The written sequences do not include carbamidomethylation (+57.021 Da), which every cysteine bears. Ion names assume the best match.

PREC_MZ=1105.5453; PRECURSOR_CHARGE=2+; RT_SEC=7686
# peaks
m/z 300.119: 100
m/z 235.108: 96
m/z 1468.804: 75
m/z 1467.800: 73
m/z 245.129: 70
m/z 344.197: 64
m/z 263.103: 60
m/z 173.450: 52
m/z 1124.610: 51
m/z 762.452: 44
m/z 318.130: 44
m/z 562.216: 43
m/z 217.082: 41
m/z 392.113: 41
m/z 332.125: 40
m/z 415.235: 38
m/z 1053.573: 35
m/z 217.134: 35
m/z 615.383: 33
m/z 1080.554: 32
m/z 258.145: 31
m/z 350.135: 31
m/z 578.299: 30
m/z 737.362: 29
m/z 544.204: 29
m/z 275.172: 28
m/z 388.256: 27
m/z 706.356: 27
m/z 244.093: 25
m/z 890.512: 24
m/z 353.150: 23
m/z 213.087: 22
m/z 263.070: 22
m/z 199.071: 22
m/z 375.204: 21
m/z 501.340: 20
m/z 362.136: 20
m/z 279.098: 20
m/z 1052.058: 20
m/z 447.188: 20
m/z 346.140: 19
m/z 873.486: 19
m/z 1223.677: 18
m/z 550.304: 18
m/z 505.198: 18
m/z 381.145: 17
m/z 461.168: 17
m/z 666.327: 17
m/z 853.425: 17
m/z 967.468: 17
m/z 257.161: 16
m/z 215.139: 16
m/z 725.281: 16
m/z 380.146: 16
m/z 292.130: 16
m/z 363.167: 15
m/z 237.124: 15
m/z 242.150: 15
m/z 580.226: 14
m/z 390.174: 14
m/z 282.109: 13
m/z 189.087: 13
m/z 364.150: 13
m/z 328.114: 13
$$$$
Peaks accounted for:
mz,ion
235.11,a2
257.16,y2-18
258.15,y2-17
263.10,b2
275.17,y2
300.12,int(SET-18)
318.13,int(SET)
332.13,b3-18
344.20,int(PFV)
346.14,int(FSE-18)
350.14,b3
363.17,int(AYQ)
364.15,int(FSE)
375.20,int(FNL)
388.26,y3
415.24,int(PFVA)
461.17,b4-18
501.34,y4
562.22,b5-18
578.30,int(PFVAY)
580.23,b5
615.38,y5
706.36,int(PFVAYQ)
725.28,b6-18
762.45,y6
873.49,y7-17
890.51,y7
1053.57,y8
1124.61,y9
1223.68,y10
1467.80,y12
1468.80,y12 isotope
First choice: DFSETYPFVAYQFNLLQK
Conf.: very strong, 99%
PTMs: none | Chemical formula: C106H148N22O30 | Mass error: +1.3 ppm | Share of listed intensity explained: 61% | Protein match: ATP--cob(I)alamin adenosyltransferase (HMPREF0397_1337, D5RDQ2)

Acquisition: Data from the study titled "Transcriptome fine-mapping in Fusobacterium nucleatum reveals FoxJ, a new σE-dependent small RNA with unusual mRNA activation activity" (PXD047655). Organism: Fusobacterium nucleatum subsp. nucleatum ATCC 23726. Experimental condition: strain: ATCC 23726; material: cells; genome: NZ_CP028109.1. Proteins were proteolysed with trypsin. Fragmentation by HCD; spectra measured on Orbitrap Fusion.